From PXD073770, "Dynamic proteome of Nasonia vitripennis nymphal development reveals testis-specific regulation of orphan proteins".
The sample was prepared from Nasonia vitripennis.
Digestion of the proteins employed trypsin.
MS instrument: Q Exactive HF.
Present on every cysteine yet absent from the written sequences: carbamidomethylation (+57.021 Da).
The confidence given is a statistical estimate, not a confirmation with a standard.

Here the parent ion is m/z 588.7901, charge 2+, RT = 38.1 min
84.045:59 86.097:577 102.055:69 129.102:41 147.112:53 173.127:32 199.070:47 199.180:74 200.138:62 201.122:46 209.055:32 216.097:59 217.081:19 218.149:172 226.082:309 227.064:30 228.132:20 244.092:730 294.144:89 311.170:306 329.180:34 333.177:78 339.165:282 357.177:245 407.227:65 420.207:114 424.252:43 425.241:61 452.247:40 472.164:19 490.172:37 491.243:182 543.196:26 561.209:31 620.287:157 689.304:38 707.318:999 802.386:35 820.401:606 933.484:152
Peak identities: y(1) 147.112, y(2) 218.149, y(3) 333.177, y(4) 420.207, y(5) 491.243, y(6) 620.287, y(7) 707.318, y(8) 820.401, y(9) 933.484, b(2) 244.092, b(3) 357.177, y(1)-H2O 129.102, y(2)-H2O 200.138, y(2)-NH3 201.122, y(7)-H2O 689.304, y(8)-H2O 802.386, b(2)-H2O 226.082, b(2)-NH3 227.064, b(3)-H2O 339.165, b(4)-H2O 452.247, a(1) 102.055, a(2) 216.097, a(3) 329.180, SE-H2O internal 199.070, SE internal 217.081, NI internal 228.132, immonium E-H2O 84.045, immonium L/I 86.097
Call: ENIISEASDAK, probability 99%
Intensity explained: 87%
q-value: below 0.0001
Protein's organism: Nasonia vitripennis
Order taken from the database: E1-N2